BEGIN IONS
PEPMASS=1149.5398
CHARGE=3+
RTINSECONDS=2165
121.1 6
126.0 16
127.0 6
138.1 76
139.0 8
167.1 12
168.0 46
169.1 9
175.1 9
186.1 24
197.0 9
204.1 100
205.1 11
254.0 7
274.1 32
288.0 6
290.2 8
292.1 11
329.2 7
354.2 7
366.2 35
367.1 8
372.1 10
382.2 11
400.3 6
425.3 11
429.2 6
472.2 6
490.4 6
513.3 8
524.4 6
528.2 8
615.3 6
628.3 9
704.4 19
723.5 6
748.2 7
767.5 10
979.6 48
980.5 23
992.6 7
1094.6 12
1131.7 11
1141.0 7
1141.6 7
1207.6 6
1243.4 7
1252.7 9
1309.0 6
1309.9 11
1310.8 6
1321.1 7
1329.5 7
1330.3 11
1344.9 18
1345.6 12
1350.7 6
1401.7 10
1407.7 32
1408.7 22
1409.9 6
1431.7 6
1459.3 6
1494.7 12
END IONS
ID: GTLGAMDLGGASTQITFETTSPSEDPDNEVHLR (prob. 0.90)
Molecular formula: C144H228N40O56S
Monoisotopic mass: 3445.5944 Da
Share of listed intensity explained: 31%
Order taken from the database: G1-G4, M6-D7, G9-T20, P22-E24, P26-D27, N28-E29, H31-L32
Ions assigned:
y1 175.1
b4 329.2
b5-H2O 382.2
b5 400.3
y3 425.3
y8^2 490.4
b6-H2O 513.3
y4 524.4
b7-H2O 628.3
y12^2 704.4
y6 767.5
y8 979.6
y8 iso1 980.5
y9 1094.6
y25^2 1344.9
y26^2 1401.7
y12 1407.7
y12 iso1 1408.7
y13 1494.7

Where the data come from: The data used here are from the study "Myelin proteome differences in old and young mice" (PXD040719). Species: Mus musculus. Recorded for this sample: strain: C57BL/6J; material: sciatic nerve myelin fraction (pooled nerves); extract: myelin isolated by sucrose gradient ultracentrifugation. The protein sample was treated with trypsin for digestion. Measured on Orbitrap Fusion Lumos (HCD). Fragment masses are of low resolution, good to about 0.5 m/z.